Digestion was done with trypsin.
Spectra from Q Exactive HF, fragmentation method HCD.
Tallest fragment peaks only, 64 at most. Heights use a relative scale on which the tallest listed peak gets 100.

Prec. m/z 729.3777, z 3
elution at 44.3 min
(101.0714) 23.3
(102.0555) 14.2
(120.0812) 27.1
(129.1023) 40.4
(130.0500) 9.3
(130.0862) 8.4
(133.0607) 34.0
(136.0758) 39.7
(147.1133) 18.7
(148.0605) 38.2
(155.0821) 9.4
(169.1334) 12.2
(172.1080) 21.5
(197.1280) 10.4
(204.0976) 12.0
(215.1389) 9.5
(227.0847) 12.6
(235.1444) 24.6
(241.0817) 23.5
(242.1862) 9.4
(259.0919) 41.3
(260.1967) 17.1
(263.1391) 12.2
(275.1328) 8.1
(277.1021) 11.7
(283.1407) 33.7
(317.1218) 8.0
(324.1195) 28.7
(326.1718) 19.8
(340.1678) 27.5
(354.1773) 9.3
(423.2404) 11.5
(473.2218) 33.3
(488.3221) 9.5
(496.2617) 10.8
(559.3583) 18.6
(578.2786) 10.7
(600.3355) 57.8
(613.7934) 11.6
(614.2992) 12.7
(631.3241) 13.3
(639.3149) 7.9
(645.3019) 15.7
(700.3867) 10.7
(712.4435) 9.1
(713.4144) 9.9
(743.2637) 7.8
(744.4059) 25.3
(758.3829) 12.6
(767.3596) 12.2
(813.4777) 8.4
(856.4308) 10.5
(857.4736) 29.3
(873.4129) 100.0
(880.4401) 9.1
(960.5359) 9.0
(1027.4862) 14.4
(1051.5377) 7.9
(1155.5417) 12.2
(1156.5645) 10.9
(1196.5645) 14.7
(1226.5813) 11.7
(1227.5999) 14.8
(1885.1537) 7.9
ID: MIREDIDPGQAFIKVPVEE
P(correct): 99%
Modifications: none | Chemical formula: C97H156N24O31S | Bonds covered: 11 of 18 | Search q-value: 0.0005 | Neutral mass: 2185.111 Da | Order not fixed by the main ion series: M1-D5, P8-G9, K14-V15, P16-V17
Fragment ions: y1 at 148.0605, y2 at 277.1021, y4 at 473.2218, y6 at 700.3867, y7 at 813.4777, y8 at 960.5359, b5 at 645.3019, b6 at 758.3829, b7 at 873.4129, b9 at 1027.4862, b10 at 1155.5417, b10²⁺ at 578.2786, b11 at 1226.5813, b11²⁺ at 613.7934, y1-H2O at 130.0500, y2-H2O at 259.0919, internal PGQ at 283.1407, internal IDP at 326.1718, internal PGQA at 354.1773, internal FIKV at 488.3221, imm Q at 101.0714, imm E at 102.0555, imm F at 120.0812, b11²⁺ isotope at 614.2992